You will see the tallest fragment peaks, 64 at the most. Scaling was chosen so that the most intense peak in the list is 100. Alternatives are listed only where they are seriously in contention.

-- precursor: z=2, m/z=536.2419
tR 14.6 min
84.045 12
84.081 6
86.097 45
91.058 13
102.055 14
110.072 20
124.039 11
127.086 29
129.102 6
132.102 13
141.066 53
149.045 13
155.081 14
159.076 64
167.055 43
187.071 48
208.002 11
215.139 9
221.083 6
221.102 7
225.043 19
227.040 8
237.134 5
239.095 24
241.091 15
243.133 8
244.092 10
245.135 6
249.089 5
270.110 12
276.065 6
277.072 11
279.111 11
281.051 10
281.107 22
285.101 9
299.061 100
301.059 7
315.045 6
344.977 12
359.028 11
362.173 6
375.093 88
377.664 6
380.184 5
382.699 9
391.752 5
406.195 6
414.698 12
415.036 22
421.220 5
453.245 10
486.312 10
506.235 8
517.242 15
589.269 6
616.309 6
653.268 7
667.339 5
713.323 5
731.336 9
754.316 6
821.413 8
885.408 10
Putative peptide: GEGPDVHM[+15.9949]TL (prob. 99%)
Error: -0.9 ppm; Intensity explained: 34%; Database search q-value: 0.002; From protein: Neuroblast differentiation-associated protein AHNAK (AHNAK, Q09666); Protein positions: 643-652; Organism: Homo sapiens; Observed mass: 1070.469 Da
Assignments:
159.076,a2
187.071,b2
86.097,immonium L/I
110.072,immonium H
517.242,y4
102.055,immonium E
132.102,y1
270.110,internal GPD
84.045,immonium E-H2O
414.698,y7++
885.408,y8
453.245,y4-CH4SO
244.092,b3
382.699,y7-CH4SO++
731.336,y6
215.139,y2-H2O
821.413,y8-CH4SO
362.173,y3-H2O
616.309,y5
667.339,y6-CH4SO
380.184,y3
713.323,y6-H2O

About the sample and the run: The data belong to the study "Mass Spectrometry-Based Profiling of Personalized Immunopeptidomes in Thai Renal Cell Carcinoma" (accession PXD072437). Taxonomy: Homo sapiens. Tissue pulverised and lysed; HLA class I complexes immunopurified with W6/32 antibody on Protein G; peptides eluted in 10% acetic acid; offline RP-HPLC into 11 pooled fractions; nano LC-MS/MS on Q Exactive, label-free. Experimental condition: material: kidney tumour tissue; clinical group: renal cell carcinoma; extract: HLA class I immunopeptides (W6/32 immunoprecipitation); fraction: 3. Take into account that no protease digestion was applied to these peptides. The experiment used Q Exactive HF as its mass spectrometer.